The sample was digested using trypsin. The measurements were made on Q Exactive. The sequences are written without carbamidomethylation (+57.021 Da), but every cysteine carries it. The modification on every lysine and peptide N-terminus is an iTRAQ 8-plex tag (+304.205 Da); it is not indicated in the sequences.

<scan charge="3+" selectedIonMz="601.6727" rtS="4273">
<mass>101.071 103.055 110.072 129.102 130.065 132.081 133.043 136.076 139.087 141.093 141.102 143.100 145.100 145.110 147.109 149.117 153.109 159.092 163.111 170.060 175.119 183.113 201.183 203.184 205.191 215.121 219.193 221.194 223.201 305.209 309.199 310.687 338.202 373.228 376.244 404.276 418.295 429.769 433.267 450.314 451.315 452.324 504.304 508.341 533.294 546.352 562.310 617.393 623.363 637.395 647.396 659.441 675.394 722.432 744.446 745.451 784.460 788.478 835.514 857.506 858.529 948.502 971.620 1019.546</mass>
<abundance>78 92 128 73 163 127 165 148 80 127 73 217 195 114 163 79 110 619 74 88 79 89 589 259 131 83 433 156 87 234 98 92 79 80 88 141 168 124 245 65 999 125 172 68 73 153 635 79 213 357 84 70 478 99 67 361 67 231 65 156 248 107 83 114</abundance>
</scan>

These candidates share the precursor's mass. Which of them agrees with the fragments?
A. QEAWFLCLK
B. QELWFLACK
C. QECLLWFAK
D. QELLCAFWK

QELLCAFWK, choice D.

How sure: 99%
Peaks accounted for:
  101.071 imm. Q
  133.043 imm. C(cam)
  159.092 imm. W
  305.209 cleaved tag
  310.687 y_2-NH3^2
  433.267 b_1
  451.315 y_1
  562.310 b_2
  637.395 y_2
  647.396 a_3
  675.394 b_3
  784.460 y_3
  788.478 b_4
  948.502 b_5
  1019.546 b_6